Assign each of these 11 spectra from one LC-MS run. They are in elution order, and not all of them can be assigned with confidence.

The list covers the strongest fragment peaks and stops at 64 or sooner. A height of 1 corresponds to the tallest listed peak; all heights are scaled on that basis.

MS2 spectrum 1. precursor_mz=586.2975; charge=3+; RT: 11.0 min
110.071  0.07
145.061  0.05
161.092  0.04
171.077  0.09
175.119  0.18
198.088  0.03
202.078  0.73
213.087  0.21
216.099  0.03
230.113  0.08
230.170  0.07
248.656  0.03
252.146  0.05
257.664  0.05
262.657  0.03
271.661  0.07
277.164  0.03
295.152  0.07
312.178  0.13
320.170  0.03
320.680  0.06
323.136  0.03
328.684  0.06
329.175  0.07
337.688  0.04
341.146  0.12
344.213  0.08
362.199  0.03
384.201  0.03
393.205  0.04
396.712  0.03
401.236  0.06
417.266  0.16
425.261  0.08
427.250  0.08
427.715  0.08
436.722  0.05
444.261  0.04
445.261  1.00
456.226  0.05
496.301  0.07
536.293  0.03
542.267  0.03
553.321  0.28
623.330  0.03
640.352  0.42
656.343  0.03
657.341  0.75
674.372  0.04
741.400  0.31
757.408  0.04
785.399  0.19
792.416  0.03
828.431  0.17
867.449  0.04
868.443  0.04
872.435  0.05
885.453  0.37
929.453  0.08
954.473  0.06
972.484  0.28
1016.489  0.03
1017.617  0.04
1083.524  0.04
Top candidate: no reliable match
Observed mass: 1755.871 Da

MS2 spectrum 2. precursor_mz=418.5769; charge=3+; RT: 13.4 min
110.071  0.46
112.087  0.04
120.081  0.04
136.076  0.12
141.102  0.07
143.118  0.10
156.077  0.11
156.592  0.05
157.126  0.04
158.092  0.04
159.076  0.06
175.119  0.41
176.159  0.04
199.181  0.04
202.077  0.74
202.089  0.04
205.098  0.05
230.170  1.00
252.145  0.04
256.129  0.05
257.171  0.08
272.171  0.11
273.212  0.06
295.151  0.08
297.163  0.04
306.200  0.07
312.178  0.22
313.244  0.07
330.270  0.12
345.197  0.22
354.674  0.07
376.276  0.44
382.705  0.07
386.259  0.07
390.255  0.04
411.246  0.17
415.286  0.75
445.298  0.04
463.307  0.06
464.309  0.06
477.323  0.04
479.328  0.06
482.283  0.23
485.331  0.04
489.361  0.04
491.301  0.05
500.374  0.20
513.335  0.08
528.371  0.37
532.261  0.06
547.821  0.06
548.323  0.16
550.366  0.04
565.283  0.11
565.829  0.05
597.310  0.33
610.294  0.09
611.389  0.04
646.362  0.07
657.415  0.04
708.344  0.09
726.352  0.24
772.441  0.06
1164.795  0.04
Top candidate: K[TMT6plex]GLEDAVHR
Assignment confidence: high
Monoisotopic mass: 1252.7091 Da | Mass error: -0.2 ppm | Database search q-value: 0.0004 | Observed mass: 1252.709 Da
Annotation: y1 +R at 175.119, y2 +H at 312.178, y2(2+) at 156.592, y3 +V at 411.246, y4 +A at 482.283, y5 +D at 597.310, y6 +E at 726.352, b2 +K[TMT6plex]G at 415.286, b3 +L at 528.371, b4 +E at 657.415, b5 +D at 772.441, y1-17 at 158.092, y2-17 at 295.151, y6-18 at 708.344, y6-18(2+) at 354.674, a1 at 330.270, a3 at 500.374, immonium H at 110.071, immonium R-17 at 112.087, whole tag at 230.170

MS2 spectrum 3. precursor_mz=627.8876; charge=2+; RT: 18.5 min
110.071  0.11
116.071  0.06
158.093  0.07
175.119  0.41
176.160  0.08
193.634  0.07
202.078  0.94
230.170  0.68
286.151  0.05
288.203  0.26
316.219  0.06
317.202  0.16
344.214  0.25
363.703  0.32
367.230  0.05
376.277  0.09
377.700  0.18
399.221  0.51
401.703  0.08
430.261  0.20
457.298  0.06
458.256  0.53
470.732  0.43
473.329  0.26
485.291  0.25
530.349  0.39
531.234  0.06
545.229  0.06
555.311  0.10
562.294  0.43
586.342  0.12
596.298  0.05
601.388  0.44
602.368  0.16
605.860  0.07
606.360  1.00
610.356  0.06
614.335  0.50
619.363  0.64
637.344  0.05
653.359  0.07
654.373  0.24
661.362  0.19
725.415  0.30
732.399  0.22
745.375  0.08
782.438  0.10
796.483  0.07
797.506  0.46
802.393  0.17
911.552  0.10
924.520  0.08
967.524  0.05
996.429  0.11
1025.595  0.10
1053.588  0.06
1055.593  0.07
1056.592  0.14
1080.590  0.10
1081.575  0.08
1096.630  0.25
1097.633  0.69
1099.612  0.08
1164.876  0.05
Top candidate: [TMT6plex]-NNPVAGPK[TMT6plex]
Assignment confidence: fairly high
Monoisotopic mass: 1253.7498 Da | Mass error: +8.7 ppm | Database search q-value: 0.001 | Observed mass: 1253.761 Da
Annotation: y1 +K[TMT6plex] at 376.277, y2 +P at 473.329, y3 +G at 530.349, y4 +A at 601.388, y6 +PV at 797.506, y7 +N at 911.552, b1 +[TMT6plex]-N at 344.214, b2 +N at 458.256, b3 +P at 555.311, b4 +V at 654.373, b5 +A at 725.415, b6 +G at 782.438, a1 at 316.219, a2 at 430.261, parent-17(2+) at 619.363, whole tag at 230.170

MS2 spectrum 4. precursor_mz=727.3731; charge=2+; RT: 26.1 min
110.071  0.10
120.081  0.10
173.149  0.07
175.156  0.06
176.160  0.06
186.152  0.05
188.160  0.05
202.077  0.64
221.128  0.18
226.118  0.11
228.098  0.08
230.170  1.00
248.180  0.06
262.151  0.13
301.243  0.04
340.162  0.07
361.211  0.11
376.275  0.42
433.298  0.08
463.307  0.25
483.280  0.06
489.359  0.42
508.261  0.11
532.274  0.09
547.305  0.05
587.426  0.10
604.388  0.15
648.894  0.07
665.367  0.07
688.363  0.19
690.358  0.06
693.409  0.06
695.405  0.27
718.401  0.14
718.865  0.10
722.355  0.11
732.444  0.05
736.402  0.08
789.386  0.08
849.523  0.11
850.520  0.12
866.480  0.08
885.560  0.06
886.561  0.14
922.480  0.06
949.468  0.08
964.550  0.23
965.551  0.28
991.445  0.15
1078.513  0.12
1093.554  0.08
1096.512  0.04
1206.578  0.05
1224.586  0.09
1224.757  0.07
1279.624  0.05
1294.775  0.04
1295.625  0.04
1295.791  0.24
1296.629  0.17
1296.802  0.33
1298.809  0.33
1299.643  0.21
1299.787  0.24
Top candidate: [TMT6plex]-MGNWASDSK[TMT6plex]
Assignment confidence: fairly high
Monoisotopic mass: 1452.7437 Da | Mass error: -8.3 ppm | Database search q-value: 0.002 | Observed mass: 1452.732 Da
Annotation: y1 +K[TMT6plex] at 376.275, y2 +S at 463.307, y4 +SD at 665.367, y5 +A at 736.402, y6 +W at 922.480, y8 +GN at 1093.554, b1 +[TMT6plex]-M at 361.211, b3 +GN at 532.274, b5 +WA at 789.386, b7 +SD at 991.445, parent-17(2+) at 718.865, whole tag at 230.170

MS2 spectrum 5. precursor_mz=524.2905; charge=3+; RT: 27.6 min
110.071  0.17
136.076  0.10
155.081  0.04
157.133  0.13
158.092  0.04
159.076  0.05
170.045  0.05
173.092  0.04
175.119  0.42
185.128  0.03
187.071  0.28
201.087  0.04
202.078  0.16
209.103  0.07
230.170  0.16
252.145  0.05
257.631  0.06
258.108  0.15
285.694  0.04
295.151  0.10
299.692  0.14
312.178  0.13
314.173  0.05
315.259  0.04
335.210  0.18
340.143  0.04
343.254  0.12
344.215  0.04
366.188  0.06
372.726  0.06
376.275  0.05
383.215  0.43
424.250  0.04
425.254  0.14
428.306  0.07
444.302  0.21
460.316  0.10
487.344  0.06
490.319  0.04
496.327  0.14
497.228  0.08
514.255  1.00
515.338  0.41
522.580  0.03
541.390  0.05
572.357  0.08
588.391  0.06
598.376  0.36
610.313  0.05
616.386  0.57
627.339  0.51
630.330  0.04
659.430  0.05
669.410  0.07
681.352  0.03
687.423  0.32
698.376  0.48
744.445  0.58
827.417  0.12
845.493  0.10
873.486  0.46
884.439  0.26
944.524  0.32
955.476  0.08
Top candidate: [TMT6plex]-LTATAGEAIMAHR
Assignment confidence: high
Monoisotopic mass: 1569.8500 Da | Mass error: -0.2 ppm | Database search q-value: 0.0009 | Observed mass: 1569.850 Da | Specificity: one end was not made by the enzyme
Annotation: y1 +R at 175.119, y2 +H at 312.178, y3 +A at 383.215, y4 +M at 514.255, y4(2+) at 257.631, y5 +I at 627.339, y5(2+) at 314.173, y6 +A at 698.376, y7 +E at 827.417, y8 +G at 884.439, y9 +A at 955.476, b1 +[TMT6plex]-L at 343.254, b2 +T at 444.302, b3 +A at 515.338, b4 +T at 616.386, b5 +A at 687.423, b6 +G at 744.445, b7 +E at 873.486, b8 +A at 944.524, y1-17 at 158.092, y2-17 at 295.151, y3-17 at 366.188, y4-17 at 497.228, y5-17 at 610.313, y6-17 at 681.352, b4-18 at 598.376, b5-18 at 669.410, a1 at 315.259, a3 at 487.344, a4 at 588.391, a5 at 659.430, a7 at 845.493, int(TA-18) at 155.081, int(AI-28) at 157.133, int(GE-28) at 159.076, int(TA) at 173.092, int(AI) at 185.128, int(GE) at 187.071, int(EA) at 201.087, int(AH) at 209.103, int(AGE) at 258.108, int(MAH) at 340.143, immonium H at 110.071, whole tag at 230.170

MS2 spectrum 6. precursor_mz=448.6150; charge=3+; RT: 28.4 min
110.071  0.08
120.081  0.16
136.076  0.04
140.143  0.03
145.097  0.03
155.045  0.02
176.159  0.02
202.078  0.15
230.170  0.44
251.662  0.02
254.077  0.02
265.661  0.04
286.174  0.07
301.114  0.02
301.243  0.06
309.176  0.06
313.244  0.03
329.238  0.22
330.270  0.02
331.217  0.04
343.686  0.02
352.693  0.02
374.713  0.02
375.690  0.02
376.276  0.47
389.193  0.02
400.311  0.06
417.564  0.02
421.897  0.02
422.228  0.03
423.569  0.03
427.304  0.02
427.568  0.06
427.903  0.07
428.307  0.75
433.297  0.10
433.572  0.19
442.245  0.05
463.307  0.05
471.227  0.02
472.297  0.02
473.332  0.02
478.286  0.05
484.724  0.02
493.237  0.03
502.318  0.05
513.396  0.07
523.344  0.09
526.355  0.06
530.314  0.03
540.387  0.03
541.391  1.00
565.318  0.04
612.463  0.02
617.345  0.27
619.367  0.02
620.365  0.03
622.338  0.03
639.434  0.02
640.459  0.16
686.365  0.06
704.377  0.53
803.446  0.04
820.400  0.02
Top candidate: [TMT6plex]-VVLVSDS[Dehydrated]GK[TMT6plex]
Assignment confidence: fairly high
Monoisotopic mass: 1342.8226 Da | Mass error: +0.4 ppm | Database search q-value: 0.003 | Observed mass: 1342.823 Da
Annotation: y1 +K[TMT6plex] at 376.276, y2 +G at 433.297, y3 +S[Dehydrated] at 502.318, y3(2+) at 251.662, y4 +D at 617.345, y4(2+) at 309.176, y5 +S at 704.377, y5(2+) at 352.693, y6 +V at 803.446, b1 +[TMT6plex]-V at 329.238, b2 +V at 428.307, b3 +L at 541.391, b4 +V at 640.459, y5-18 at 686.365, y5-18(2+) at 343.686, a1 at 301.243, a2 at 400.311, a3 at 513.396, a4 at 612.463, whole tag at 230.170

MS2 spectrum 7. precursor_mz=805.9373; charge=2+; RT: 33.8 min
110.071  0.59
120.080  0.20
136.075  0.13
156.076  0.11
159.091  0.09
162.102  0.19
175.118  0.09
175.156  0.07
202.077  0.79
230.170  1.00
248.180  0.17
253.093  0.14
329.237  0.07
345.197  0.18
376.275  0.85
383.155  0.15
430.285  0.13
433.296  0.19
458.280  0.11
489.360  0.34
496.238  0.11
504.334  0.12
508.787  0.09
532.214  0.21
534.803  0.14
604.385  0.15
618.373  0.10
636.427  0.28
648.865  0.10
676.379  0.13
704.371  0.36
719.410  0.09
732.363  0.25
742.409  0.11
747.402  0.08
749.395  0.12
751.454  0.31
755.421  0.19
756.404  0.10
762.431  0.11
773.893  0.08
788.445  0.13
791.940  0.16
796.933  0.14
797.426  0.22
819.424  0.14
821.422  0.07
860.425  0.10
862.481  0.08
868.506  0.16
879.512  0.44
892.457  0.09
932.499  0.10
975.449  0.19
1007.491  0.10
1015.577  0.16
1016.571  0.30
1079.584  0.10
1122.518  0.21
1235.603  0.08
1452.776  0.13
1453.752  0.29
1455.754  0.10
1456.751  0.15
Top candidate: [TMT6plex]-DIFSEAN[Deamidated]DLK[TMT6plex]
Assignment confidence: high
Monoisotopic mass: 1609.8605 Da | Mass error: -0.3 ppm | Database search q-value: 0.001 | Observed mass: 1609.860 Da
Annotation: y1 +K[TMT6plex] at 376.275, y2 +L at 489.360, y3 +D at 604.385, y4 +N[Deamidated] at 719.410, b1 +[TMT6plex]-D at 345.197, b2 +I at 458.280, b5 +FSE at 821.422, b6 +A at 892.457, b7 +N[Deamidated] at 1007.491, b8 +D at 1122.518, b9 +L at 1235.603, a2 at 430.285, parent-18(2+) at 796.933, parent-17(2+) at 797.426, immonium F at 120.080, whole tag at 230.170

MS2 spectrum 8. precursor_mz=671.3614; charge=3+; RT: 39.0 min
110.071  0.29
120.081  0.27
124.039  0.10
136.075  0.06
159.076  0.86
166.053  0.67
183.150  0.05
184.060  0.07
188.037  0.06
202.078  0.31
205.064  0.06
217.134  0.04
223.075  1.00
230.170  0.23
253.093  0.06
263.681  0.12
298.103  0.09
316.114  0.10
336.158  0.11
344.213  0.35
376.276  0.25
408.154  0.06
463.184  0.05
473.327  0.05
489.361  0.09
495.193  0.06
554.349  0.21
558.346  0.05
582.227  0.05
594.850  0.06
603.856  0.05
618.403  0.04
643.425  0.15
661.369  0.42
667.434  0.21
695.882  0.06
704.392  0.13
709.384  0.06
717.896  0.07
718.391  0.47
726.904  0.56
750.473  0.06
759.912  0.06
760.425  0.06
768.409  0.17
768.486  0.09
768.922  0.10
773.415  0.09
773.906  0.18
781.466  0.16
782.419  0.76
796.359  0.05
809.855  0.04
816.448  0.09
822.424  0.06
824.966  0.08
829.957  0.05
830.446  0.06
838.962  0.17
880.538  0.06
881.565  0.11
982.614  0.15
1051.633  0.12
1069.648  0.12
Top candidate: [TMT6plex]-NPIITLTSHDNQLLGM[Oxidation]
Assignment confidence: high
Monoisotopic mass: 2011.0611 Da | Mass error: +0.6 ppm | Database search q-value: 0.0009 | Observed mass: 2011.062 Da | Specificity: one end was not made by the enzyme
Annotation: y1 +M[Oxidation] at 166.053, y2 +G at 223.075, y3 +L at 336.158, b1 +[TMT6plex]-N at 344.213, b3 +PI at 554.349, b4 +I at 667.434, b5 +T at 768.486, b6 +L at 881.565, b7 +T at 982.614, b8 +S at 1069.648, b9(2+) +H at 603.856, b10(2+) +D at 661.369, b11(2+) +N at 718.391, b12(2+) +Q at 782.419, b13(2+) +L at 838.962, y2-64 at 159.076, y2-18 at 205.064, b5-18 at 750.473, b8-18 at 1051.633, b9-18(2+) at 594.850, b11-18(2+) at 709.384, b12-18(2+) at 773.415, b12-17(2+) at 773.906, b13-18(2+) at 829.957, b13-17(2+) at 830.446, int(HD) at 253.093, int(HDNQ) at 495.193, immonium H at 110.071, whole tag at 230.170

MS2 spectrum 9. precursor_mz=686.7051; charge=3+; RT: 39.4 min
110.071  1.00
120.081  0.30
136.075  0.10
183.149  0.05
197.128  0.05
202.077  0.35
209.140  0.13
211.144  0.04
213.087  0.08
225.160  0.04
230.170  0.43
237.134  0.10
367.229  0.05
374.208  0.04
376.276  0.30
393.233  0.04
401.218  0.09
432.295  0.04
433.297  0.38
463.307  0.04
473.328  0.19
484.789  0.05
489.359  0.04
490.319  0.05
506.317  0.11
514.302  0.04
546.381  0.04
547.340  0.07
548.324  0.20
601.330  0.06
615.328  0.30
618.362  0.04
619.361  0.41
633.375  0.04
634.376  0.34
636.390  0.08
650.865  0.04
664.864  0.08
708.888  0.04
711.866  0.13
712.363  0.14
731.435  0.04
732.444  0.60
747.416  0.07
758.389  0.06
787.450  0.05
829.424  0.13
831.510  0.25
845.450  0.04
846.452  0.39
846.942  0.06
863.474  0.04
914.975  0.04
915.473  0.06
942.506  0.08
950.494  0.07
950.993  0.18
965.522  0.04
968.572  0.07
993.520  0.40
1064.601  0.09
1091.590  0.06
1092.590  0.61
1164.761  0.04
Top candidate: [TMT6plex]-HFESPVVLFDYPK[TMT6plex] with a sodium ion in place of a proton (+21.982 Da) (unlocalised)
Assignment confidence: fairly high
Observed mass: 2057.093 Da
Annotation: y1 +K[TMT6plex] at 376.276, y2 +P at 473.328, y3 +Y at 636.390, y12(2+) at 846.452, b1 +[TMT6plex]-H at 367.229, b2 +F at 514.302, b10(2+) at 711.866, y3-17 at 619.361, b4-18 at 712.363, immonium H at 110.071, immonium F at 120.081, immonium Y at 136.075, whole tag at 230.170

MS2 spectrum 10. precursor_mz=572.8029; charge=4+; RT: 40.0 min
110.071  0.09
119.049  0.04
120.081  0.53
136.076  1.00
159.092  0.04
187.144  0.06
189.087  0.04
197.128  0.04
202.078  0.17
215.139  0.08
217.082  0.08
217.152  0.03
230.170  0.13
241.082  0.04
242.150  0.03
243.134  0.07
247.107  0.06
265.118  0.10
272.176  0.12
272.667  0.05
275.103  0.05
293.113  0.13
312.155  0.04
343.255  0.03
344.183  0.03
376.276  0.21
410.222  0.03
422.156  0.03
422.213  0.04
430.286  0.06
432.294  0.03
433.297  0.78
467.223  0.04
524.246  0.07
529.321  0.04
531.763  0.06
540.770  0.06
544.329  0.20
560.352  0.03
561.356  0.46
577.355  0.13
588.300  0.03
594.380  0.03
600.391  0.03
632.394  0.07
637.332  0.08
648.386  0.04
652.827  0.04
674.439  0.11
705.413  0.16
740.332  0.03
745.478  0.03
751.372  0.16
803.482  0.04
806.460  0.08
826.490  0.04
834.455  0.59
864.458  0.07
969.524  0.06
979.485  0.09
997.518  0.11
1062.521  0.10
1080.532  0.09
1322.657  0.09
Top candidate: SEIHGLNLDTLEYELQGK[TMT6plex]
Assignment confidence: high
Monoisotopic mass: 2287.1899 Da | Mass error: -3.2 ppm | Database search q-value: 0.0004 | Observed mass: 2287.182 Da
Annotation: y1 +K[TMT6plex] at 376.276, y2 +G at 433.297, y2(2+) at 217.152, y3 +Q at 561.356, y4 +L at 674.439, y5 +E at 803.482, b2 +SE at 217.082, b4 +IH at 467.223, b5 +G at 524.246, b6 +L at 637.332, b7 +N at 751.372, b8 +L at 864.458, b9 +D at 979.485, b10 +T at 1080.532, b10(2+) at 540.770, b12 +LE at 1322.657, y3-17 at 544.329, y3-17(2+) at 272.667, b3-18 at 312.155, b10-18 at 1062.521, b10-18(2+) at 531.763, b12-18(2+) at 652.827, a2 at 189.087, int(TL-28) at 187.144, int(TL-18) at 197.128, int(TL) at 215.139, int(LQ) at 242.150, int(EI) at 243.134, int(EY-28) at 265.118, int(EY-18) at 275.103, int(EY) at 293.113, int(TLE) at 344.183, int(EYE) at 422.156, int(HGLN) at 422.213, immonium H at 110.071, immonium Y at 136.076, whole tag at 230.170

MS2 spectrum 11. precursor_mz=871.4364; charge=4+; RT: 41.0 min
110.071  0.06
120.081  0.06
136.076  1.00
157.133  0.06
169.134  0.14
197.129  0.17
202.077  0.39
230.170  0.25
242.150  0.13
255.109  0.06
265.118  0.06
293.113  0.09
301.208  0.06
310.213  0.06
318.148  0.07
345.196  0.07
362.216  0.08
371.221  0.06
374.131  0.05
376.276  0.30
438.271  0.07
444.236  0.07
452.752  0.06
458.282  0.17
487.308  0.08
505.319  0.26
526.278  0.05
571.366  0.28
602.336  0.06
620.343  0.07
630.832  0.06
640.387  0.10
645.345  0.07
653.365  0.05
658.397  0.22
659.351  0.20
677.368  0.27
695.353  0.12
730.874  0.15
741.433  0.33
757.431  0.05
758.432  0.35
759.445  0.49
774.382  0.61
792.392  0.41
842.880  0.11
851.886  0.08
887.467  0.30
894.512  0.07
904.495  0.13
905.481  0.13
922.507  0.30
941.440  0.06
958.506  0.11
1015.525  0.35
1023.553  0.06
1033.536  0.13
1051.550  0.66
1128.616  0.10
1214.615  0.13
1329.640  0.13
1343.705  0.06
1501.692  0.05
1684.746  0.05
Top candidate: [TMT6plex]-DLLSTYEYDGDNSPVIQGSALGALN[Ammonia-loss]GDEK[TMT6plex]
Assignment confidence: medium
Observed mass: 3481.716 Da
Annotation: y1 +K[TMT6plex] at 376.276, y2 +E at 505.319, y3 +D at 620.343, y4 +G at 677.368, y5 +N[Ammonia-loss] at 774.382, y6 +L at 887.467, y6(2+) at 444.236, y7 +A at 958.506, y8 +G at 1015.525, y9 +L at 1128.616, y12 +GSA at 1343.705, b1 +[TMT6plex]-D at 345.196, b2 +L at 458.282, b3 +L at 571.366, b4 +S at 658.397, b5 +T at 759.445, b6 +Y at 922.507, b7 +E at 1051.550, b8 +Y at 1214.615, b9 +D at 1329.640, b11 +GD at 1501.692, y2-18 at 487.308, y3-18 at 602.336, y4-18 at 659.351, b4-18 at 640.387, b5-18 at 741.433, b6-18 at 904.495, b7-18 at 1033.536, b13-18 at 1684.746, a6 at 894.512, a7 at 1023.553, int(PV-28) at 169.134, int(PV) at 197.129, int(IQ) at 242.150, int(TY) at 265.118, int(YE) at 293.113, int(PVI) at 310.213, int(GDNS) at 374.131, int(PVIQ) at 438.271, immonium Y at 136.076, whole tag at 230.170

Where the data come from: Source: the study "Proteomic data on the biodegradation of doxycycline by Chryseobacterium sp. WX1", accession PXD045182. Derived from Chryseobacterium sp. P567. A doxycycline-degrading bacterium, Chryseobacterium sp. WX1, was studied to understand the molecular basis of doxycycline degradation. Cells were grown in triplicate in degradation medium with or without doxycycline (50 mg/L) for 24 h, and proteomes were compared by TMT-labelled quantitative proteomics, with the pooled TMT sample fractionated into 14 runs. Experimental condition: strain: WX1; material: cells; time: 24 h; medium: doxycycline degradation medium. Enzymatic digestion was performed using trypsin. Fragmentation by HCD; spectra measured on Orbitrap Exploris 480.